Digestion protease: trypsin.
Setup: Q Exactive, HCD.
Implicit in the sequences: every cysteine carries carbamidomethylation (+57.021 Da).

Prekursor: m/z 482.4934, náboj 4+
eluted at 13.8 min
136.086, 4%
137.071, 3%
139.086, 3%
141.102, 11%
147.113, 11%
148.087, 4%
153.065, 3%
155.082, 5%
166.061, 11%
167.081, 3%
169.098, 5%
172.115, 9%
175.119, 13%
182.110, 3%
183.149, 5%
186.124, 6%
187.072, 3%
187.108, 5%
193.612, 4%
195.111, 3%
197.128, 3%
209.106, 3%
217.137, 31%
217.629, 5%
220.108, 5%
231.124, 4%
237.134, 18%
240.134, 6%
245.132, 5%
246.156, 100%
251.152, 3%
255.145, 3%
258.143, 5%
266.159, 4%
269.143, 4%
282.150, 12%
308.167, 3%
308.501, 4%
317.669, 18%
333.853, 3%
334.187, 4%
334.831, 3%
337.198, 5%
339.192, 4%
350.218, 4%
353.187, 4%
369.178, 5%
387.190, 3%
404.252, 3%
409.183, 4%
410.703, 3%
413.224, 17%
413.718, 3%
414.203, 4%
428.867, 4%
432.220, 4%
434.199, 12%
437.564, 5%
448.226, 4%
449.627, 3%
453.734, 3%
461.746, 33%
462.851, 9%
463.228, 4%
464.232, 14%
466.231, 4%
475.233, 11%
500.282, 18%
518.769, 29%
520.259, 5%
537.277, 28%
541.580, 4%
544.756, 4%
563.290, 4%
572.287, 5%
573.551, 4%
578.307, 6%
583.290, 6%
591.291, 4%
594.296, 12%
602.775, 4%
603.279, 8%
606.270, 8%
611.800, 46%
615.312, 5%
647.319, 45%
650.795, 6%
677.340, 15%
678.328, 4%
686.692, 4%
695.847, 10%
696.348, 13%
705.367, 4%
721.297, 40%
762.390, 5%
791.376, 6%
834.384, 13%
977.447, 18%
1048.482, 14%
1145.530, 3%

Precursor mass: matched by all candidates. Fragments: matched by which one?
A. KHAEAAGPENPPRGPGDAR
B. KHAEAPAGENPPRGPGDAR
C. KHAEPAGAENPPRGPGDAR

B fits best. How many b and y ions does each candidate match? 15 for A, 19 for B and 16 for C.

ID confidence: 99%
Identified fragments:
* 175.119 = y1
* 246.156 = y2
* 413.224 = y8++
* 461.746 = y9++
* 308.167 = y9+++
* 518.769 = y10++
* 583.290 = y11++
* 611.800 = y12++
* 647.319 = y13++
* 695.847 = y14++
* 464.232 = y14+++
* 266.159 = b2
* 337.198 = b3
* 537.277 = b5
* 269.143 = b5++
* 317.669 = b6++
* 705.367 = b7
* 353.187 = b7++
* 762.390 = b8
* 448.226 = b4-H2O
* 591.291 = b12-H2O++
* 141.102 = int AP-CO
* 155.082 = int GP
* 169.098 = int AP
* 187.072 = int GE
* 195.111 = int PP
* 240.134 = int APA
* 369.178 = int AEAP
* 409.183 = int HAEA
* 696.348 = y14++ iso1